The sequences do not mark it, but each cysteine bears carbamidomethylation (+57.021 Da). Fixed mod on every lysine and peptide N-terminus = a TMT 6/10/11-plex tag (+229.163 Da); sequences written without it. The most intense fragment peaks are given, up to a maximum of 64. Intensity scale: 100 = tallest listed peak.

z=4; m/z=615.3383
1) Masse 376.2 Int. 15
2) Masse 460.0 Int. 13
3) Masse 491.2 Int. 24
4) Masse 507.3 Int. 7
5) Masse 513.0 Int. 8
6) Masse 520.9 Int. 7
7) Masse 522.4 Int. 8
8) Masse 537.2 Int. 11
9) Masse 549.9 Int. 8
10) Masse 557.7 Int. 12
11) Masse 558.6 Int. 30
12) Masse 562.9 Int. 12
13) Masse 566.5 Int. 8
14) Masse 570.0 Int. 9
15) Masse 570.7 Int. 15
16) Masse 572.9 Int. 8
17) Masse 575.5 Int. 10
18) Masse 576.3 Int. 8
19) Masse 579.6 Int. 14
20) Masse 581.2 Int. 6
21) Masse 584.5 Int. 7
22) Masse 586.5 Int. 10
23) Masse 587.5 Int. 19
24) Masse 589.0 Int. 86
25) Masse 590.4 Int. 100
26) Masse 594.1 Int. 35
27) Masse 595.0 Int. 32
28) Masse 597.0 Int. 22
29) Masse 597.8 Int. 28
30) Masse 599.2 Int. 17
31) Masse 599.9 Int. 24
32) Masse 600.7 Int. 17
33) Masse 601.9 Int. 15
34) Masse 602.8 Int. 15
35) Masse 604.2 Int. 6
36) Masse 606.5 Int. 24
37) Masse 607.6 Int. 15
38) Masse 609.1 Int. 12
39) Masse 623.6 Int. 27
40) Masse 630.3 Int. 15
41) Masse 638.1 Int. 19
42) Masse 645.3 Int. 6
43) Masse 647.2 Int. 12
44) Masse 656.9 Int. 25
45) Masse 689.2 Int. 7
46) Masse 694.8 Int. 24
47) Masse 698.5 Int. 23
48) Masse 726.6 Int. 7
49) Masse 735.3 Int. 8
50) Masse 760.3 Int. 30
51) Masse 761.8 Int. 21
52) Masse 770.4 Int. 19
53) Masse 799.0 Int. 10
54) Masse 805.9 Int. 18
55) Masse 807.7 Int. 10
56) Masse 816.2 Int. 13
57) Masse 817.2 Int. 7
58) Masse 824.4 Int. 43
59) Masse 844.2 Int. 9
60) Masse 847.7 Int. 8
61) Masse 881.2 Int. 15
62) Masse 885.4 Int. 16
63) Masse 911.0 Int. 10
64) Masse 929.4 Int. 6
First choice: NYMPLAFSQHTIHVVDK, almost certain, 99%
Modifications: only the fixed ones; Share of listed intensity explained: 32%; Backbone bonds with an ion: 12 of 16; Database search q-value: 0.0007; Protein: Dynactin subunit 4 (Dctn4, Q8CBY8); Location: 172-188; Species: Mus musculus; Residues whose order the peaks leave open: N1-Y2, F7-Q9, I12-H13
Explained peaks:
y1 376.2
y2 491.2
b2 507.3
y7++ 520.9
y8++ 589.0
y3 590.4
b3 638.1
b4 735.3
b11++ 760.3
y11++ 770.4
y12++ 805.9
b13++ 885.4
y14++ 911.0

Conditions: The biological source of the sample is Mus musculus. Enzymatic digestion was performed using trypsin. Method used for fragmentation: CID. Expect fragment mass errors of up to 0.5 m/z.